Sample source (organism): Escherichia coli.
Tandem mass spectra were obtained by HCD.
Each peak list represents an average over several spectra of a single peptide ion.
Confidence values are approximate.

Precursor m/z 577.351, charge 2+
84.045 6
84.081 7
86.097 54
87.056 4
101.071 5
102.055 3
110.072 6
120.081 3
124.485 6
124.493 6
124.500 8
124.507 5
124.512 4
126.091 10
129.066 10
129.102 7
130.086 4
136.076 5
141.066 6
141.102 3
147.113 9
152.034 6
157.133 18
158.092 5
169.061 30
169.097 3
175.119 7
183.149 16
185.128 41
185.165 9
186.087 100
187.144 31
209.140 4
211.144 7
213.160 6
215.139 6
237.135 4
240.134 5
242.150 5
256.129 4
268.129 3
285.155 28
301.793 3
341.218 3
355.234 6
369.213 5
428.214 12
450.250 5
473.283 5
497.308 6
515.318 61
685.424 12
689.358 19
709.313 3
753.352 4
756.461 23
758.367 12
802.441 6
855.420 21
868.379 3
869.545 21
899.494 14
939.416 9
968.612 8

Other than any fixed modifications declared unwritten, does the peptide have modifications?
Reportable modification: yes; acetylation on K6.

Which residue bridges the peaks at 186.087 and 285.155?
For a gap of 99.068, the match is valine (V), with residue mass 99.068.

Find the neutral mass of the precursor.
That works out to 1152.687 Da: (m/z − 1.00728) × 2.

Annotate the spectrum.
147.113,y1
515.318,y5
685.424,y6
756.461,y7
869.545,y8
968.612,y9
186.087,b2
285.155,b3
129.102,y1-H2O
130.086,y1-NH3
497.308,y5-H2O
169.061,b2-NH3
268.129,b3-NH3
158.092,a2
157.133,int(LA-CO)
185.128,int(LA)
185.165,int(VL-CO)
187.144,int(TI-CO)
213.160,int(VL)
215.139,int(TI)
242.150,int(AK[Acetyl])
256.129,int(PGT)
341.218,int(QVL)
355.234,int(LAK[Acetyl])
369.213,int(PGTI)
84.045,imm(Q-NH3)
84.081,imm(K-NH3)
86.097,imm(L/I)
101.071,imm(Q)
126.091,imm(K(ac)-NH3)

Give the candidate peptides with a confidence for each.
GQVLAK[Acetyl]PGTIK
P(correct): 0.99
Next best: -

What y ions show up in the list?
y1, y5, y6, y7, y8 and y9.

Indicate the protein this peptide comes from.
Elongation factor Tu 2 (tufB, P0CE48), residues 290 to 300; number of other genes with the same peptide: 1.